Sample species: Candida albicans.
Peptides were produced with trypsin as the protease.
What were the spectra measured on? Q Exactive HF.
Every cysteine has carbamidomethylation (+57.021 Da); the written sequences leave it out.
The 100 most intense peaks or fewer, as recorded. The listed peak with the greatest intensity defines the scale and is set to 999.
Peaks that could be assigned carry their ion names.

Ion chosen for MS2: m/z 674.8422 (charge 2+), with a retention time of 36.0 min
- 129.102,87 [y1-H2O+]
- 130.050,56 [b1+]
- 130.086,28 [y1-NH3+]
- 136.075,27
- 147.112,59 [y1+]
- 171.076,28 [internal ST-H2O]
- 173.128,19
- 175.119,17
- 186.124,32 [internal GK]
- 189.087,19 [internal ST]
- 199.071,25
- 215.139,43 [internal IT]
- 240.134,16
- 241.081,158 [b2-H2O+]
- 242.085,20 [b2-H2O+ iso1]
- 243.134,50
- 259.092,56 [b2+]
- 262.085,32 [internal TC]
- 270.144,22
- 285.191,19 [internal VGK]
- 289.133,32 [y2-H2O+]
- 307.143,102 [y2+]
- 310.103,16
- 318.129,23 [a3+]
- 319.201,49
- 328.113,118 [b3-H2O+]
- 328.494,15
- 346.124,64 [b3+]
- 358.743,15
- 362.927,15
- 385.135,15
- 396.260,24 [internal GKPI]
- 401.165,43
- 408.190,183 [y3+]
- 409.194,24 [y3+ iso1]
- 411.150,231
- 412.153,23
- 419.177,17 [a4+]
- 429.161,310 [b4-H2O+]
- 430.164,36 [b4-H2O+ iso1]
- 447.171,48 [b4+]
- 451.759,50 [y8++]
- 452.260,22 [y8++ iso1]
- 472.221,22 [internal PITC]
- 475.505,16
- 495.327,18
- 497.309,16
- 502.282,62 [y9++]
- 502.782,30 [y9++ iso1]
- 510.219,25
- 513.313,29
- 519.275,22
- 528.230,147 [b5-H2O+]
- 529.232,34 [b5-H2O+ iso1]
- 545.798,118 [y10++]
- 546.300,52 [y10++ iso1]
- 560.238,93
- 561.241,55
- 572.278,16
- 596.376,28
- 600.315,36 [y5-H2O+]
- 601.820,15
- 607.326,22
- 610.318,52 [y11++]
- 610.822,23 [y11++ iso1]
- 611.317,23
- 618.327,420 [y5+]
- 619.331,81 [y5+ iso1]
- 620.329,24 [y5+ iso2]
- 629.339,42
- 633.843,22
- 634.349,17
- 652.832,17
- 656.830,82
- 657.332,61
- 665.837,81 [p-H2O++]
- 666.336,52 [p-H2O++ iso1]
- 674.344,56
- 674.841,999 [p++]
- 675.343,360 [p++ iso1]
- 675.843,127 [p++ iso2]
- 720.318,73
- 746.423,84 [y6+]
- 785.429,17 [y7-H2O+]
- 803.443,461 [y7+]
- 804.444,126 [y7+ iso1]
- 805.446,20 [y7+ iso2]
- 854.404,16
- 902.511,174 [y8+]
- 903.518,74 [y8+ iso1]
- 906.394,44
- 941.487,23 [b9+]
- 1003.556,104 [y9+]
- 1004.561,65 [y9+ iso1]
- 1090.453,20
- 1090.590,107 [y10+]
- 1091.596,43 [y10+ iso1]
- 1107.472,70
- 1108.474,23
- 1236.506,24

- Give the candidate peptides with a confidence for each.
  1. (+42.01)-SESTVGKPITCK | almost certain
Likely co-fragmented peptide: IENSWGEDSGQK (2+, m/z 675.30): 243.134 b2+, 720.318 y7+, 906.394 y8+, 1107.472 y10+, 1236.506 y11+